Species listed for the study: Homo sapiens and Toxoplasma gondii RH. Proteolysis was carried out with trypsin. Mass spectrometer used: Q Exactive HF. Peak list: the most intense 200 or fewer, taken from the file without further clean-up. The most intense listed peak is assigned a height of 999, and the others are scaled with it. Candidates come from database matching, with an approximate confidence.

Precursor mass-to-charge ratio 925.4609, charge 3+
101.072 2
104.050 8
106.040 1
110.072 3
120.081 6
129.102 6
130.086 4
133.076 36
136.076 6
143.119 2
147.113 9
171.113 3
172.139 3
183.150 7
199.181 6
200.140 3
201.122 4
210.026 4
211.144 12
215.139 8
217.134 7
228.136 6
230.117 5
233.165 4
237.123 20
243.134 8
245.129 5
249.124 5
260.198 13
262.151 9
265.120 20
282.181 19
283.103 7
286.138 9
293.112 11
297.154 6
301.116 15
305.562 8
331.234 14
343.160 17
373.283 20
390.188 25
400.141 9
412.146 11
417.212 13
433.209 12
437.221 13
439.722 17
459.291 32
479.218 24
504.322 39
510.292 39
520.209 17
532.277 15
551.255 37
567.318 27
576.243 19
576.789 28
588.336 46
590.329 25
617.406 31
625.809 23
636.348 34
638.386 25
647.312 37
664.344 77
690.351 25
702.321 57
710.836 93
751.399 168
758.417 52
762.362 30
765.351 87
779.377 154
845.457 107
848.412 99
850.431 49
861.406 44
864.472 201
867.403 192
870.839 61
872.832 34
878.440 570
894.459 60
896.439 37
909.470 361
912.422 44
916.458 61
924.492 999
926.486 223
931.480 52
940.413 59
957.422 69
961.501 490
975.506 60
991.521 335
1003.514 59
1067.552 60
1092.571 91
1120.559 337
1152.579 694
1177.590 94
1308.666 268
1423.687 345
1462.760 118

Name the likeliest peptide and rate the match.
TYVDYESVPLALDGVC[Carbamidomethyl]QLYEQALK
Reliability: almost certain, 99%

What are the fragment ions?
147.113 (y1); 260.198 (y2); 331.234 (y3); 459.291 (y4); 588.336 (y5); 751.399 (y6); 864.472 (y7); 1152.579 (y9); 576.789 (y9++); 1308.666 (y11); 1423.687 (y12); 909.470 (y16++); 265.120 (b2); 479.218 (b4); 957.422 (b8); 129.102 (y1-H2O); 130.086 (y1-NH3); 975.506 (y8-NH3); 237.123 (a2); 282.181 (PLA internal); 286.138 (LDG internal); 510.292 (PLALD internal); 567.318 (PLALDG internal); 101.072 (imm. Q); 136.076 (imm. Y)